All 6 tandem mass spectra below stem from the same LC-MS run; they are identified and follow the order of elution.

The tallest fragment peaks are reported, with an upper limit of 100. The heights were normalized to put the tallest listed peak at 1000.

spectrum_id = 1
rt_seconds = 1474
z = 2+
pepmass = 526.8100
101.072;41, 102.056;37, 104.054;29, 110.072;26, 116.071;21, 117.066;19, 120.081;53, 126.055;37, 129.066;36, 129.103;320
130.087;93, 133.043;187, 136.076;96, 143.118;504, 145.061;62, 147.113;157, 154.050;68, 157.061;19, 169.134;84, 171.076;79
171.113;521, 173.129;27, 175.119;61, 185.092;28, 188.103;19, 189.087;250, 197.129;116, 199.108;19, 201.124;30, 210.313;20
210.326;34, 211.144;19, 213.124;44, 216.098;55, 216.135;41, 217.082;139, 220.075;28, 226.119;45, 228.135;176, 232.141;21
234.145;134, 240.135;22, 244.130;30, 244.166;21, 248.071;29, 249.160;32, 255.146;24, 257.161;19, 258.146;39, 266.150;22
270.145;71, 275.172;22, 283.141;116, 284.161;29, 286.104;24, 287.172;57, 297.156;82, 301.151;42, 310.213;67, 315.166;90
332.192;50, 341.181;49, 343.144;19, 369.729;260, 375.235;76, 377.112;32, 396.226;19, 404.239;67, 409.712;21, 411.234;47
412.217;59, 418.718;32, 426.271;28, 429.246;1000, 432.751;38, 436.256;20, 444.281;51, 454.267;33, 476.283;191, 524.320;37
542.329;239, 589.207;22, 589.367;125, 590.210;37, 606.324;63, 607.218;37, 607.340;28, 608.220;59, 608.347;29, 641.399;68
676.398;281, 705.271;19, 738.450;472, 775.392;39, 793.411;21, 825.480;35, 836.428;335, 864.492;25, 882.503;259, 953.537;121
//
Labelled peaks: {"429.25": "y4", "171.11": "b2", "143.12": "a2", "738.45": "y7", "129.10": "y1-H2O", "369.73": "y7 2+", "882.50": "y9", "542.33": "y5", "228.14": "b3", "147.11": "y1", "953.54": "y10", "283.14": "int(PGQ)", "197.13": "int(PV)", "130.09": "y1-NH3", "315.17": "b4", "169.13": "int(PV-CO)", "297.16": "b4-H2O", "641.40": "y6", "404.24": "y8-H2O 2+", "310.21": "int(PVL)", "145.06": "int(GS)", "412.22": "b5", "287.17": "a4", "216.10": "int(AGS)", "332.19": "y3", "341.18": "int(GSPV)", "411.23": "y4-H2O", "101.07": "immonium Q", "258.15": "y2-NH3", "432.75": "y9-H2O 2+", "129.07": "int(AG)", "825.48": "y8", "284.16": "int(SPV)", "185.09": "int(SP)", "864.49": "y9-H2O", "275.17": "y2", "266.15": "int(SPV-H2O)", "257.16": "y2-H2O", "396.23": "int(LPGQ)", "211.14": "int(LP)", "117.07": "int(GS-CO)"}
Possible sequences: {"VAGSPVLPGQK": "99%"}
Modified residues: none; Mass error: +2.7 ppm

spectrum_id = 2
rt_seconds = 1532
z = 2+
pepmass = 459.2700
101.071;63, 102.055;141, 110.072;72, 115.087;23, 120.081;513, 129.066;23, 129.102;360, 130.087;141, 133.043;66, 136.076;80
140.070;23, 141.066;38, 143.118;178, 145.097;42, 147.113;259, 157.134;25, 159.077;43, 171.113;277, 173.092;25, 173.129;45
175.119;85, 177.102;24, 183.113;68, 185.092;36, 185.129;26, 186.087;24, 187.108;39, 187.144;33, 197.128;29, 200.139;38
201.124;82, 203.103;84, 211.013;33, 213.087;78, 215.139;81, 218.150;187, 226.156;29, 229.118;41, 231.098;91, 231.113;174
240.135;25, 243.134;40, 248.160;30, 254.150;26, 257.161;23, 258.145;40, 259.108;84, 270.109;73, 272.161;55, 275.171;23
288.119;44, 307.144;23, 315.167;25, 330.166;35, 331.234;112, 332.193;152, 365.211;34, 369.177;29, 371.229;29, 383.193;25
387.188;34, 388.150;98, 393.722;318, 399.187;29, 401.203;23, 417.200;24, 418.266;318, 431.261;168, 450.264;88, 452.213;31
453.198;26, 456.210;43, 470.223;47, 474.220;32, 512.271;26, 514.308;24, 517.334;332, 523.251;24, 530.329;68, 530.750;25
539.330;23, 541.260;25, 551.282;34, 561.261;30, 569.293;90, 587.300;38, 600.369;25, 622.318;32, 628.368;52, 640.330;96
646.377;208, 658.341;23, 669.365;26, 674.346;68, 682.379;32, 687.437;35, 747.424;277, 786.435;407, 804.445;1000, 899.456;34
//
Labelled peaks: {"804.45": "y8", "786.44": "y8-H2O", "129.10": "y1-H2O", "517.33": "y5", "393.72": "y8-H2O 2+", "418.27": "y4", "171.11": "b2", "747.42": "y7", "147.11": "y1", "646.38": "y6", "218.15": "y2", "143.12": "a2", "130.09": "y1-NH3", "102.06": "immonium E", "331.23": "y3", "231.10": "int(TE)", "569.29": "b6-H2O", "450.26": "precursor-H2O 2+", "203.10": "int(TE-CO)", "201.12": "y2-NH3", "213.09": "int(TE-H2O)", "270.11": "int(GTE-H2O)", "272.16": "b3", "628.37": "y6-H2O", "288.12": "int(GTE)", "159.08": "int(GT)", "229.12": "int(EV)", "187.11": "int(VS)", "587.30": "b6", "141.07": "int(GT-H2O)", "200.14": "y2-H2O", "330.17": "int(TEV)", "365.21": "y7-H2O 2+", "387.19": "int(GTEV)", "682.38": "b7-H2O", "371.23": "int(VSLA)", "185.13": "int(LA)", "254.15": "b3-H2O", "157.13": "int(LA-CO)", "383.19": "b4-H2O", "417.20": "int(TEVS)", "401.20": "b4"}
Possible sequences: {"IGTEVSLAK": "99%"}
Modified residues: none; Mass error: +2.7 ppm

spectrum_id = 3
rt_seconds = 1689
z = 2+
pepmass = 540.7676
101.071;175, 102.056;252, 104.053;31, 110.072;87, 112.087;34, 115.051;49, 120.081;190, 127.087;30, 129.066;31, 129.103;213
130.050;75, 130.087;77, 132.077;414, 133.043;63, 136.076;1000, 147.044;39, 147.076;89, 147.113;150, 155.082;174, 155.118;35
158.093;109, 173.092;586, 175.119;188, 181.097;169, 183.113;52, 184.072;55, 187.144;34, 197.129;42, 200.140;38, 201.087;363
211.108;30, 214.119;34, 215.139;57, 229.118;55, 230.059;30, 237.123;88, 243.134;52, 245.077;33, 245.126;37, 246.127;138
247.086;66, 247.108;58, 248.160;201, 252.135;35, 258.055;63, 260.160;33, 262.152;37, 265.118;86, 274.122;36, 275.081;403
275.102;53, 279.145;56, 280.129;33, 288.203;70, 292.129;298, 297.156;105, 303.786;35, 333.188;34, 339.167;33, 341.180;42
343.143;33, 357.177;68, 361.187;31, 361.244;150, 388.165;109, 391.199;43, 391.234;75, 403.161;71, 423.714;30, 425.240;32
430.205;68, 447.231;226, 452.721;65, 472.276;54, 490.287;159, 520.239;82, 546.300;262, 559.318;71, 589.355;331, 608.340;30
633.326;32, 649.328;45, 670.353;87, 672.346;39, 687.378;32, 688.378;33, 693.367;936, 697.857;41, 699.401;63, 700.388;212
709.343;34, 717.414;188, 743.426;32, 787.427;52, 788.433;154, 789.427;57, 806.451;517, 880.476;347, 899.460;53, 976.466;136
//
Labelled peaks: {"693.37": "y6", "806.45": "y7", "275.08": "b2", "546.30": "y5", "447.23": "y4", "120.08": "immonium F", "175.12": "y1", "788.43": "y7-H2O", "158.09": "y1-NH3", "388.17": "b3", "430.21": "y4-NH3", "247.09": "a2", "133.04": "immonium C(cam)", "258.06": "b2-NH3", "789.43": "y7-NH3", "262.15": "y2", "245.13": "y2-NH3", "333.19": "y3", "112.09": "immonium R-NH3", "361.19": "int(FVN)"}
Possible sequences: {"NC[Carbamidomethyl]IFVNASR": "99%"}
Modified residues: carbamidomethylation on C2; Mass error: +2.3 ppm
Likely co-fragmented peptide: AEYQVEITK (2+, m/z 540.78): y1 147.11, b2 201.09, y2 248.16, y3 361.24, y4 490.29, y5 589.36, y6 717.41, y7 880.48

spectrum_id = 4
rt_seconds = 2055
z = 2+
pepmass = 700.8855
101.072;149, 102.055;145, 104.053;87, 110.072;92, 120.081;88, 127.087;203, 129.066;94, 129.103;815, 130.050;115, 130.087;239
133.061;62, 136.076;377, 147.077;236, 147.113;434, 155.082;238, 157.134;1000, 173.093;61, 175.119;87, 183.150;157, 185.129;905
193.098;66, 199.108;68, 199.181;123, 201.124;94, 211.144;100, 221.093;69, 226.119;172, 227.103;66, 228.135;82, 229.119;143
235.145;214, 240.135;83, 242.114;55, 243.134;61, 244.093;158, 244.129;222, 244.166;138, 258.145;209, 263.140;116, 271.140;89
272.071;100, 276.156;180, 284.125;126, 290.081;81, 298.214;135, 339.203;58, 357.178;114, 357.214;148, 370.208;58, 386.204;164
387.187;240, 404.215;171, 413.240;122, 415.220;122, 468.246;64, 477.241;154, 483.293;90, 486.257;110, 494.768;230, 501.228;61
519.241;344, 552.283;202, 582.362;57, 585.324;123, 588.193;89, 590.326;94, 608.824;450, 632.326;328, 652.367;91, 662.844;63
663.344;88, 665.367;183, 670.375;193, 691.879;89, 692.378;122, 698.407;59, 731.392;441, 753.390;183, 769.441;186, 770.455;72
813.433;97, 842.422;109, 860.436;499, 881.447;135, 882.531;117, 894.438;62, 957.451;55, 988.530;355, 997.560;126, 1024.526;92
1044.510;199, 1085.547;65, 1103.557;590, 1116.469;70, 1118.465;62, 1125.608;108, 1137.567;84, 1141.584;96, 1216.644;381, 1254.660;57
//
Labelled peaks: {"157.13": "a2", "185.13": "b2", "129.10": "y1-H2O", "1103.56": "y9", "860.44": "y7", "608.82": "y10 2+", "731.39": "y6", "147.11": "y1", "1216.64": "y10", "988.53": "y8", "519.24": "y4", "632.33": "y5", "387.19": "y3-NH3", "130.09": "y1-NH3", "494.77": "y8 2+", "244.13": "int(DK)", "258.15": "y2-H2O", "552.28": "y9 2+", "670.38": "b6", "769.44": "b7", "665.37": "y11 2+", "276.16": "y2", "404.22": "y3", "386.20": "y3-H2O", "244.09": "int(DQ)", "101.07": "immonium Q", "357.21": "int(LDK)", "102.06": "immonium E", "229.12": "int(LD)", "298.21": "b3", "997.56": "b9", "413.24": "b4", "692.38": "precursor-NH3 2+", "882.53": "b8", "357.18": "int(LDQ)", "486.26": "y8-NH3 2+", "842.42": "y7-H2O", "1125.61": "b10", "201.12": "int(LD-CO)", "652.37": "b6-H2O", "691.88": "precursor-H2O 2+", "1085.55": "y9-H2O", "501.23": "y4-H2O", "1254.66": "b11"}
Possible sequences: {"ALLDKEVLDQEK": "99%"}
Modified residues: none; Mass error: +0.4 ppm

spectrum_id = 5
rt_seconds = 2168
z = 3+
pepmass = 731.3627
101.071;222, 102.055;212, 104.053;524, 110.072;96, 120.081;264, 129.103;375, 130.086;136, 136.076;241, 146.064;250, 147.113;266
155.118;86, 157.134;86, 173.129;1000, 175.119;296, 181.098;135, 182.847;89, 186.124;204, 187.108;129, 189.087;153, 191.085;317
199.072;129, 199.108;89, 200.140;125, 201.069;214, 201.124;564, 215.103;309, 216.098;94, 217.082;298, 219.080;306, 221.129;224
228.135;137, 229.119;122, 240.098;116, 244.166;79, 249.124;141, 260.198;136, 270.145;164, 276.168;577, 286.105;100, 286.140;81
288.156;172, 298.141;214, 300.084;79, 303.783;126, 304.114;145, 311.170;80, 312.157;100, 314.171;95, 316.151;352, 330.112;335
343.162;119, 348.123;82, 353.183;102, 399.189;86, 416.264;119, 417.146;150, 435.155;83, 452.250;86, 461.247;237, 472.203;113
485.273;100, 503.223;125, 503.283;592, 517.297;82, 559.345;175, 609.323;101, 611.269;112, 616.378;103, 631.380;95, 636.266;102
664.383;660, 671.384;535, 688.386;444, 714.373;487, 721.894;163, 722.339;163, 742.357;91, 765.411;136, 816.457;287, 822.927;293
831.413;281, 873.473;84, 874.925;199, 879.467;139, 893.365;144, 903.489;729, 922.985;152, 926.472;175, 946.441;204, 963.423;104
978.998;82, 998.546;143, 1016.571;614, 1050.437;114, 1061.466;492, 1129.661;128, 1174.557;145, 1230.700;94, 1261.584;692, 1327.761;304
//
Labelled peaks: {"903.49": "y9", "664.38": "y13 2+", "1016.57": "y10", "503.28": "y5", "104.05": "immonium M", "129.10": "y1-H2O", "316.15": "int(SLD)", "330.11": "b3-H2O", "191.09": "a2", "219.08": "b2", "1327.76": "y13", "822.93": "y16 2+", "816.46": "y8", "147.11": "y1", "101.07": "immonium Q", "201.07": "b2-H2O", "298.14": "int(SLD-H2O)", "102.06": "immonium E", "721.89": "y14 2+", "922.99": "y18 2+", "417.15": "b4-H2O", "304.11": "int(SES)", "879.47": "y17 2+", "765.41": "y15 2+", "130.09": "y1-NH3", "1129.66": "y11", "286.11": "int(SES-H2O)", "485.27": "y5-H2O", "631.38": "y6", "1230.70": "y12", "452.25": "y9 2+", "435.16": "b4", "348.12": "b3", "979.00": "y19-NH3 2+"}
Possible sequences: {"MSESLDSDPTIISGQKPGTTK": "99%"}
Modified residues: none; Mass error: -0.7 ppm

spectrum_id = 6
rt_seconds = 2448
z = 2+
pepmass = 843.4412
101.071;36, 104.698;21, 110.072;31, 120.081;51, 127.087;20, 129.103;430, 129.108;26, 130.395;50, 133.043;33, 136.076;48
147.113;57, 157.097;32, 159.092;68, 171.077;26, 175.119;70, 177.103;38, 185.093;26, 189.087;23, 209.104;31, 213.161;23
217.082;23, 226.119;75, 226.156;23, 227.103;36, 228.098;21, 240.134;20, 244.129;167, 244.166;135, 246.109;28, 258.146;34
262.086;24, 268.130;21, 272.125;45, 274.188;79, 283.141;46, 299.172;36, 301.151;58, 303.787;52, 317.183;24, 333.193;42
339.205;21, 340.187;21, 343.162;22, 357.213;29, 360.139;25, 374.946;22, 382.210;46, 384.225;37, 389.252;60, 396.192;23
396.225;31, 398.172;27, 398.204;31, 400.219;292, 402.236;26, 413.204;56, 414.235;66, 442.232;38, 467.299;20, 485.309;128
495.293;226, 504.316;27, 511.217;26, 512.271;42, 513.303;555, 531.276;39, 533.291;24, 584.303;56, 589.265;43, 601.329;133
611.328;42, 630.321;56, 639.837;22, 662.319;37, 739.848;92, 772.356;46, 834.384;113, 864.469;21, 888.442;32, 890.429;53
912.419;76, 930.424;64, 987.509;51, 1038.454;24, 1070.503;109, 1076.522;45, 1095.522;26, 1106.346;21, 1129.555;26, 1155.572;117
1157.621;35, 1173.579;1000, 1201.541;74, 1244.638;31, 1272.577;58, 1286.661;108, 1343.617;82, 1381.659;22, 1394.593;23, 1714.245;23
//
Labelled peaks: {"1173.58": "y11", "513.30": "b5", "129.10": "a2", "400.22": "b4", "495.29": "b5-H2O", "244.13": "a3", "244.17": "y2", "485.31": "a5", "1155.57": "y11-H2O", "1286.66": "y12", "414.24": "int(GDKL)", "301.15": "int(GDK)", "147.11": "y1", "413.20": "int(PSVE)", "890.43": "y8", "382.21": "b4-H2O", "1076.52": "y10", "272.13": "b3", "512.27": "int(PSVEV)", "531.28": "y5", "384.23": "y4-H2O", "662.32": "y6", "157.10": "b2", "357.21": "int(DKL)", "185.09": "int(PS)", "402.24": "y4", "226.16": "y2-H2O"}
Possible sequences: {"VGDKLPSVEVMEGTPK": "99%"}
Modified residues: none; Mass error: -1.6 ppm

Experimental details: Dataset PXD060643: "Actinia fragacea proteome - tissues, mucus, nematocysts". The origin of the sample is Actinia fragacea. The sample: extract: SDT buffer protein extract, trypsin digest. Protein cleavage by trypsin. Acquired on Q Exactive HF with HCD.